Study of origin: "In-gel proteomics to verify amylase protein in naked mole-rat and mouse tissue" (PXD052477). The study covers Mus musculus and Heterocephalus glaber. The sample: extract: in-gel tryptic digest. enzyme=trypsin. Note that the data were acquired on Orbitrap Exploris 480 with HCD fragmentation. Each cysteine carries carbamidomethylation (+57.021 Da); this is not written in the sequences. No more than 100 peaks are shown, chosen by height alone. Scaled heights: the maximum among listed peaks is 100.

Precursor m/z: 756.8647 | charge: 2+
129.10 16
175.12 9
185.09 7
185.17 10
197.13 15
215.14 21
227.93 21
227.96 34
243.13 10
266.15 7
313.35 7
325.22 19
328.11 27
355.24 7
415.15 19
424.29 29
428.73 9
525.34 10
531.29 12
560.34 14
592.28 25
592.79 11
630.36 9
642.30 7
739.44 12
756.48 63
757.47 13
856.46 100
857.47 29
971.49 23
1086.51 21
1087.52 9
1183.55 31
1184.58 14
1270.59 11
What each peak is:
y1: 175.12
y4: 531.29
y5: 630.36
y7: 856.46
y7++: 428.73
y8: 971.49
y9: 1086.51
y10: 1183.55
y10++: 592.28
y11: 1270.59
b2: 243.13
a2: 215.14
internal SP: 185.09
internal PDD: 328.11
internal SPDD: 415.15
y10++ 13C: 592.79
y7 13C: 857.47
y9 13C: 1087.52
Sequence: ELSPDDPEVEQVR, 99%
Modified residues: none
Formula: C63H101N17O26
Precursor mass error: +3.0 ppm
Matched intensity: 56%
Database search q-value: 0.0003